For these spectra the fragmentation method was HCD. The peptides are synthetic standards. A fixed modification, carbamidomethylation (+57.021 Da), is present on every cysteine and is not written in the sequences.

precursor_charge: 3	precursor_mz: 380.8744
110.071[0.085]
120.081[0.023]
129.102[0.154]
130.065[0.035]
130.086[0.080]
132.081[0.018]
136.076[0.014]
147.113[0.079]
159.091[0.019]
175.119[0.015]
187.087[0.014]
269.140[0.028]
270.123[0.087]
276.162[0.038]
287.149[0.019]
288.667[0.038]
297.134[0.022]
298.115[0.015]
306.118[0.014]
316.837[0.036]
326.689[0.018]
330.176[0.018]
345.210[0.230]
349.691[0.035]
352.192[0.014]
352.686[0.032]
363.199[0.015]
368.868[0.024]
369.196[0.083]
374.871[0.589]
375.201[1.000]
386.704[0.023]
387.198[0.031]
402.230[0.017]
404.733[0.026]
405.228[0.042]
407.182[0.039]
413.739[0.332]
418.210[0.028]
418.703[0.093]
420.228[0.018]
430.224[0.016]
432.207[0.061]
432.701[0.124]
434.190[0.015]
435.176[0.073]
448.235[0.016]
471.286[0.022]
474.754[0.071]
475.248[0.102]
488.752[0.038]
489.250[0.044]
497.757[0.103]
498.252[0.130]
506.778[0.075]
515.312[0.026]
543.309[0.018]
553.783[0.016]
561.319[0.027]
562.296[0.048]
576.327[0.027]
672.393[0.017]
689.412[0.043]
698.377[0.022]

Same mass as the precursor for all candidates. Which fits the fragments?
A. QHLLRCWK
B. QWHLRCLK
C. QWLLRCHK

B fits best. b and y ion matches: 3 for A, 9 for B and 4 for C.

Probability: 0.99
Ions assigned: y(1) 147.113 | y(3) 420.228 | y(4) 576.327 | y(4)^2 288.667 | y(5) 689.412 | y(5)^2 345.210 | y(6)^2 413.739 | y(6)^3 276.162 | y(7)^2 506.778 | b(7)^2 497.757 | y(1)-H2O 129.102 | y(1)-NH3 130.086 | y(6)-NH3^2 405.228 | b(2)-H2O 297.134 | b(2)-NH3 298.115 | b(3)-H2O 434.190 | b(3)-NH3 435.176 | b(5)-H2O^2 352.192 | b(5)-NH3^2 352.686 | b(6)-H2O^2 432.207 | b(6)-NH3^2 432.701 | b(7)-H2O^2 488.752 | a(2) 287.149 | precursor-H2O^3 374.871 | precursor-NH3^3 375.201 | int(LRC) 430.224 | int(LRCL) 543.309 | immonium H 110.071 | immonium W 159.091 | b(7)-H2O^2 13C 489.250